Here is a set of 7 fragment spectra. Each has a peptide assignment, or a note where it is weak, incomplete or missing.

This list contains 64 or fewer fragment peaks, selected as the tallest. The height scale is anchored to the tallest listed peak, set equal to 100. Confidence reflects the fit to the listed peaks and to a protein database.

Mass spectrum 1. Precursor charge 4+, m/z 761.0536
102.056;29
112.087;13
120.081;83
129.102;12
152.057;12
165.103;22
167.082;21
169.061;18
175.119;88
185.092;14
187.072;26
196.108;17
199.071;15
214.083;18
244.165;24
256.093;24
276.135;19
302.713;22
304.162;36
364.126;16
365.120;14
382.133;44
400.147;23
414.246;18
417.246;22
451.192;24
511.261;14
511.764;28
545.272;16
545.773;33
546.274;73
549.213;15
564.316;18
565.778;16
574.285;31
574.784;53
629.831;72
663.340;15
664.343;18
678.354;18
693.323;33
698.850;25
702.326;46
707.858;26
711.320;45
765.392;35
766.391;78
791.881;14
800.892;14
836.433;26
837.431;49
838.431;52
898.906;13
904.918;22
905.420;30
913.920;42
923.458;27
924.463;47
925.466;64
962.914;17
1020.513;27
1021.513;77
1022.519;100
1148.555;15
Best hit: FQDNEDAEPS(+79.97)EGESS(+79.97)PFEEVSRPAAR via the M+1 peak
Certainty: 80%
Also possible: other (prob. 20%)
Assignments: {"175.119": "y1", "414.246": "y4", "629.831": "y11++", "276.135": "b2", "664.343": "y12-H3PO4++", "707.858": "y13-H3PO4++", "800.892": "y15-H3PO4++", "102.056": "immonium E", "112.087": "immonium R-NH3", "120.081": "immonium F"}

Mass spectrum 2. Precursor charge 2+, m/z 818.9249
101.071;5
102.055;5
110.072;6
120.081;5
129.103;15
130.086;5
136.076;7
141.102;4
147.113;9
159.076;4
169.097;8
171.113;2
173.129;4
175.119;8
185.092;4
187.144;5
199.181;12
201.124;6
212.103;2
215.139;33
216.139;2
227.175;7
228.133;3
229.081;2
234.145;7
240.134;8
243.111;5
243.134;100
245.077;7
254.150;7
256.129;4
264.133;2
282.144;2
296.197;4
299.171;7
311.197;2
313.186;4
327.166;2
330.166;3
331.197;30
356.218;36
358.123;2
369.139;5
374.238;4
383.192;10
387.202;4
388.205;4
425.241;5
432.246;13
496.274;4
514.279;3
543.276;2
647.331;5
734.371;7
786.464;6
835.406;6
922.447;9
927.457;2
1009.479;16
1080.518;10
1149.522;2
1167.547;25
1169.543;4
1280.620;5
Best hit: LELLSASSTSSQTPSK via the M+1 peak
Certainty: 99%
Protein match: 5-hydroxyisourate hydrolase (NCU01428, V5ILW6)
Assignments: {"147.113": "y1", "234.145": "y2", "331.197": "y3", "432.246": "y4", "647.331": "y6", "734.371": "y7", "922.447": "y9", "1009.479": "y10", "1080.518": "y11", "1167.547": "y12", "1280.620": "y13", "243.134": "b2", "356.218": "b3", "129.103": "y1-H2O", "130.086": "y1-NH3", "313.186": "y3-H2O", "543.276": "y5-NH3", "215.139": "a2", "159.076": "internal SA", "173.129": "internal LS-CO", "185.092": "internal PS", "199.181": "internal LL-CO", "201.124": "internal LS", "227.175": "internal LL", "327.166": "internal QTP", "101.071": "immonium Q", "102.055": "immonium E"}

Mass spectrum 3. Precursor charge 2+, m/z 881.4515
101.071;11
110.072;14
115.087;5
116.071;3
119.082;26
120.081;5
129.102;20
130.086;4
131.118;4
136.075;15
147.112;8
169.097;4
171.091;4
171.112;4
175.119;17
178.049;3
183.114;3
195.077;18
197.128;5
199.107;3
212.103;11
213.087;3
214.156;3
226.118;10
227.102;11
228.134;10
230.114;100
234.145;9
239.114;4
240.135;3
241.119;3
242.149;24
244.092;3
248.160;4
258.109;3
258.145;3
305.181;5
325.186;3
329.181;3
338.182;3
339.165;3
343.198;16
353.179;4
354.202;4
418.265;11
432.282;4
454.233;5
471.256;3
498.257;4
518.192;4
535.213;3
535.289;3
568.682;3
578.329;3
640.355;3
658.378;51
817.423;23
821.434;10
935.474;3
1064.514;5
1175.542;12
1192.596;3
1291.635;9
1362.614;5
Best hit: TQIQVQENYPE(+14.02)LASK
Certainty: 85%
Also possible: other (prob. 15%)
Protein match: Mitochondrial import receptor subunit tom70 (tom70, P23231)
Assignments: {"147.112": "y1", "234.145": "y2", "305.181": "y3", "418.265": "y4", "658.378": "y6", "821.434": "y7", "935.474": "y8", "1064.514": "y9", "1192.596": "y10", "1291.635": "y11", "230.114": "b2", "343.198": "b3", "471.256": "b4", "129.102": "y1-H2O", "130.086": "y1-NH3", "640.355": "y6-H2O", "1175.542": "y10-NH3", "212.103": "b2-H2O", "213.087": "b2-NH3", "325.186": "b3-H2O", "454.233": "b4-NH3", "214.156": "internal QI-CO", "228.134": "internal QV", "241.119": "internal PE(+14.02)", "242.149": "internal QI", "244.092": "internal EN", "258.109": "internal QE", "354.202": "internal PE(+14.02)L", "535.213": "internal QENY", "101.071": "immonium Q", "136.075": "immonium Y"}

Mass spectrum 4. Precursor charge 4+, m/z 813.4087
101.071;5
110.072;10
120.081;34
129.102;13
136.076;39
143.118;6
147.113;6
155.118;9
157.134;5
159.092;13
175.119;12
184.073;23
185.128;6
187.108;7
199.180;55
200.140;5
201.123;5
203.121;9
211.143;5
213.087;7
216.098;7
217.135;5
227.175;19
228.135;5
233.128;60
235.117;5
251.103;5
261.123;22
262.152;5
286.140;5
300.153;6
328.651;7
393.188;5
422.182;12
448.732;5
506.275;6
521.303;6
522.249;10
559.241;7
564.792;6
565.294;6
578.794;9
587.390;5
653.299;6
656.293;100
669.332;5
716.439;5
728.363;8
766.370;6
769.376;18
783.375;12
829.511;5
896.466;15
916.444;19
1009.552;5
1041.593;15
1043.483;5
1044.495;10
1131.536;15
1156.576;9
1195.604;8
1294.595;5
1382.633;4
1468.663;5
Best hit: ILPYPSAHLYNLIADVSSYSQFLPHC(+57.02)SR via the M+2 peak
Certainty: 50%
Also possible: ILPYPSAHLYN(+0.98)LIADVSSYSQFLPHC(+57.02)SR via the M+1 peak (prob. 40%)
Protein match: Dehydrase (NCU04649, Q1K6G6)
Assignments, taking the likeliest candidate: {"175.119": "y1", "262.152": "y2", "422.182": "y3", "559.241": "y4", "656.293": "y5", "328.651": "y5++", "769.376": "y6", "916.444": "y7", "1044.495": "y8", "1131.536": "y9", "1294.595": "y10", "1468.663": "y12", "227.175": "b2", "199.180": "a2", "157.134": "internal IA-CO", "185.128": "internal IA", "187.108": "internal VS", "200.140": "internal NL-CO", "211.143": "internal LP", "216.098": "internal SQ", "228.135": "internal NL", "233.128": "internal PY-CO", "235.117": "internal PH", "251.103": "internal SY", "261.123": "internal PY", "286.140": "internal ADV", "300.153": "internal IAD", "393.188": "internal PSAH", "506.275": "internal PSAHL", "653.299": "internal PYPSAH", "669.332": "internal PSAHLY", "101.071": "immonium Q", "110.072": "immonium H", "120.081": "immonium F", "136.076": "immonium Y"}

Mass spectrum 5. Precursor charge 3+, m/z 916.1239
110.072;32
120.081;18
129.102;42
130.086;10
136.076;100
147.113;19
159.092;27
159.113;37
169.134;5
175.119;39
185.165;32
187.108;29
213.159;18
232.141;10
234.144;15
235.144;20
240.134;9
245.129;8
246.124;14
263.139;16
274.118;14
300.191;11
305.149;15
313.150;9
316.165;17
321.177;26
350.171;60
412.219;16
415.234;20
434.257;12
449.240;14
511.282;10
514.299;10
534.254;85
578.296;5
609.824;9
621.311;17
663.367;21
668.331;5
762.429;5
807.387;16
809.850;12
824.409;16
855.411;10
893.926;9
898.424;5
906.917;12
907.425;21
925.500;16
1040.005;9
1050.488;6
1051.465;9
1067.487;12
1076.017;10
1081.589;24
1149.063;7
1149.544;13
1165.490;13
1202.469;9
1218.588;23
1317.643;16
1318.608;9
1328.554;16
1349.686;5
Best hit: SVYVFAGSKDDQVMHGVYVGTALSSK via the M+1 peak
Certainty: 98%
Protein match: Alanine--tRNA ligase (ALA1, Q7SHP9)
Assignments: {"147.113": "y1", "234.144": "y2", "321.177": "y3", "434.257": "y4", "663.367": "y7", "762.429": "y8", "925.500": "y9", "1081.589": "y11", "609.824": "y12++", "1349.686": "y13", "1040.005": "y20++", "1149.063": "y22++", "187.108": "b2", "350.171": "b3", "449.240": "b4", "129.102": "y1-H2O", "130.086": "y1-NH3", "578.296": "b5-H2O", "159.113": "a2", "235.144": "internal VY-CO", "263.139": "internal VY", "110.072": "immonium H", "120.081": "immonium F", "136.076": "immonium Y"}

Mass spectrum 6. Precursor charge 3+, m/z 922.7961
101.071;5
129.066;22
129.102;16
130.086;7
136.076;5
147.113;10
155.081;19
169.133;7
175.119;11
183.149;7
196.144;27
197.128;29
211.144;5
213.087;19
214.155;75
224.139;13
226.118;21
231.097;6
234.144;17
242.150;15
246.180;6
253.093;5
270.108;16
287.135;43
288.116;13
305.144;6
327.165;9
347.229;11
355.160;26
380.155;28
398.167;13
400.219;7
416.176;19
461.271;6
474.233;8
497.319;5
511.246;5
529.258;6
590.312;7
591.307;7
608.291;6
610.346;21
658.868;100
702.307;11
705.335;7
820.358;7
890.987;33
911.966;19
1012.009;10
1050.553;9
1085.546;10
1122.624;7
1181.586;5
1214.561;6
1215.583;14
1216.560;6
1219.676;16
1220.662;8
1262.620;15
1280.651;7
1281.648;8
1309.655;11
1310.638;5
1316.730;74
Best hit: QIPGAEFAEPARPSVPGAAVDDENLSK via the M+1 peak
Certainty: 90%
Protein match: Eukaryotic translation initiation factor 2A (NCU06099, Q7S5I8)
Assignments: {"147.113": "y1", "234.144": "y2", "347.229": "y3", "461.271": "y4", "590.312": "y5", "705.335": "y6", "820.358": "y7", "1215.583": "y12", "608.291": "y12++", "911.966": "y18++", "1012.009": "y20++", "1085.546": "y21++", "1262.620": "y25++", "242.150": "b2", "129.102": "y1-H2O", "130.086": "y1-NH3", "1310.638": "y26-NH3++", "224.139": "b2-H2O", "101.071": "a1", "214.155": "a2", "226.118": "internal PGA", "355.160": "internal PGAE"}

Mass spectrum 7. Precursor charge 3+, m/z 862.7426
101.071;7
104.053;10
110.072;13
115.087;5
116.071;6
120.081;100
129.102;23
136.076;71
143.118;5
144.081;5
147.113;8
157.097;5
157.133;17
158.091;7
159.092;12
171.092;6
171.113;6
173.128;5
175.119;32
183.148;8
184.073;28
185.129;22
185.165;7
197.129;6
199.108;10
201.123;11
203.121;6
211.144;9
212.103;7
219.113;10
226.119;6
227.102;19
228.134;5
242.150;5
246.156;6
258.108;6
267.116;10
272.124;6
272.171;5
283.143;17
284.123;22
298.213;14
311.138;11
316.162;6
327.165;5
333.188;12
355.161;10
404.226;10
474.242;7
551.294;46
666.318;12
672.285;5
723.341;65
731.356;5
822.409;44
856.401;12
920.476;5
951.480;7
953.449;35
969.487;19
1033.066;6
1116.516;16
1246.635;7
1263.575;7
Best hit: AILAGE(+14.02)GDDLPEGAFYMVGDFASAR
Certainty: 45%
Also possible: AILAGEGDD(+14.02)LPEGAFYMVGDFASAR (prob. 20%); AILAGEGD(+14.02)DLPEGAFYMVGDFASAR (prob. 20%); other (prob. 15%)
Protein match: ATP synthase subunit beta, mitochondrial (atp-2, P23704)
Assignments, taking the likeliest candidate: {"175.119": "y1", "246.156": "y2", "333.188": "y3", "404.226": "y4", "551.294": "y5", "666.318": "y6", "723.341": "y7", "822.409": "y8", "953.449": "y9", "1116.516": "y10", "1263.575": "y11", "185.129": "b2", "298.213": "b3", "856.401": "b9", "969.487": "b10", "158.091": "y1-NH3", "316.162": "y3-NH3", "951.480": "b10-H2O", "157.133": "a2", "129.102": "internal VG-CO", "157.097": "internal VG", "183.148": "internal LP-CO", "199.108": "internal PE-CO", "211.144": "internal LP", "219.113": "internal AF", "227.102": "internal PE", "242.150": "internal LAG", "258.108": "internal GE(+14.02)G", "272.124": "internal AGE(+14.02)", "283.143": "internal FY-CO", "284.123": "internal PEG", "311.138": "internal FY", "355.161": "internal PEGA", "104.053": "immonium M", "120.081": "immonium F", "136.076": "immonium Y"}

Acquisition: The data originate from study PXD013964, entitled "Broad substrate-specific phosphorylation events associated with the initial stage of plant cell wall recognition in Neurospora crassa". The biological source of the sample is Neurospora crassa. The enzyme used for digestion was trypsin. The measurements were made on Q Exactive.